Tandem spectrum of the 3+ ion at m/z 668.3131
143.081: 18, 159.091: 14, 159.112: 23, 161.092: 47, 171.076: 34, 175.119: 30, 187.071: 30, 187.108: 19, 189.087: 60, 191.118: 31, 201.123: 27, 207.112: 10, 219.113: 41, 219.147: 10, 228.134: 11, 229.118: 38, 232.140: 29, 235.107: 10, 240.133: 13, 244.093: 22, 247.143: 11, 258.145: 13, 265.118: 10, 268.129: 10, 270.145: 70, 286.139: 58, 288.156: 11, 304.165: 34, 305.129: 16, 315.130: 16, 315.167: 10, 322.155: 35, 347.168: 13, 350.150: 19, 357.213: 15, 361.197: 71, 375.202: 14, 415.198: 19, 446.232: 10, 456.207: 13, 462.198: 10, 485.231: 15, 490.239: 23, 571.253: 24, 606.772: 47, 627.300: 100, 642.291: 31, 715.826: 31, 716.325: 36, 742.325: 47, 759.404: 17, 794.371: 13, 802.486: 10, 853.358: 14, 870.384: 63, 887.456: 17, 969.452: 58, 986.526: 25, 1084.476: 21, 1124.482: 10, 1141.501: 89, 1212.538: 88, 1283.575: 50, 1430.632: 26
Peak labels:
mz,ion
175.119,y_1
361.197,y_2
490.239,y_3
627.300,y_4
742.325,y_5
870.384,y_6
969.452,y_7
485.231,y_7^2+
1084.476,y_8
1141.501,y_9
571.253,y_9^2+
1212.538,y_10
606.772,y_10^2+
1283.575,y_11
642.291,y_11^2+
1430.632,y_12
715.826,y_12^2+
189.087,b_2
288.156,b_3
853.358,y_6-NH3
1124.482,y_9-NH3
171.076,b_2-H2O
270.145,b_3-H2O
456.207,b_5-H2O
161.092,a_2
143.081,int(AA)
159.112,int(SV-CO)
187.071,int(EG)
187.108,int(SV)
191.118,int(FA-CO)
201.123,int(VE-CO)
219.113,int(FA)
219.147,int(VF-CO)
228.134,int(VQ)
229.118,int(VE)
244.093,int(QD)
247.143,int(VF)
268.129,int(VEG-H2O)
286.139,int(VEG)
304.165,int(GVF)
315.130,int(AAGD)
347.168,int(FAAG)
375.202,int(GVFA)
159.091,immonium W
716.325,y_12^2+ isotope
Peptide matches:
* TSVEGVFAAGDVQDHEWR	99%
Modifications: none; Calculated mass: 2001.9181 Da; Mass error: -0.3 ppm; Intensity explained: 84%; Bond coverage: 14 of 17; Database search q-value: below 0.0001; Observed mass: 2001.917 Da; Order not shown by the fragments: T1-S2, E4-V6

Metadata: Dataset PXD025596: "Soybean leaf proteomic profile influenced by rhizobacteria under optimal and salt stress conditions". Sampled organism(s): Glycine max. The sample: material: leaf; setting: growth chamber, vermiculite; time: 28 days after planting. Proteins were digested with trypsin. Tandem mass spectra were obtained on Q Exactive HF.